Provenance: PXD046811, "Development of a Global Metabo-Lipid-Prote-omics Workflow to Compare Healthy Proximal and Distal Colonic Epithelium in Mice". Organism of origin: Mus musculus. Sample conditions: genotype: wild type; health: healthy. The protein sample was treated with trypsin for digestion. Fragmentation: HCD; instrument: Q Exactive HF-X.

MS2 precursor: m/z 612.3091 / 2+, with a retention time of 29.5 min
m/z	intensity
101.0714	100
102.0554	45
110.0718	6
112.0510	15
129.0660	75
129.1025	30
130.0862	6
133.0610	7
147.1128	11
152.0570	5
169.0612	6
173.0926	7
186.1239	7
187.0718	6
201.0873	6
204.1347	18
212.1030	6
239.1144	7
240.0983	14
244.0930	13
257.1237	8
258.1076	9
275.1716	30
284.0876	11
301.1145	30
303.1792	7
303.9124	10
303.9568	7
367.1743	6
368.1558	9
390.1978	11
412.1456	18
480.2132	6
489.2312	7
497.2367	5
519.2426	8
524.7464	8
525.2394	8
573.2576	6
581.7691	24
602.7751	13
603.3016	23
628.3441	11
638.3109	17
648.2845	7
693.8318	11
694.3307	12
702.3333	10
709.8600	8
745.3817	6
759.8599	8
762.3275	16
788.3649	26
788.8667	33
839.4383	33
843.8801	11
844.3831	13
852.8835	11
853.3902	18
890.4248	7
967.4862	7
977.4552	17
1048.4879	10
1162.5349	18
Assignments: {"a(1)": 101.0714, "imm(E)": 102.0554, "b(2)-H2O": 239.1144, "b(2)-NH3": 240.0983, "b(2)": 257.1237, "y(2)": 303.1792, "b(3)-H2O": 367.1743, "b(3)-NH3": 368.1558, "precursor-H2O²⁺": 603.3016, "y(5)": 628.3441, "y(7)": 839.4383, "y(8)": 967.4862}
Assignment: QQQPNPVEQR
Reliability: fairly high
Modified residues: none
Formula: C50H82N18O18
Theoretical neutral mass: 1222.6054 Da
Share of listed intensity explained: 28%
Taxon: Mus musculus
Measured neutral mass: 1222.604 Da
Order not fixed by the main ion series: P4-N5, P6-E8, Q9-R10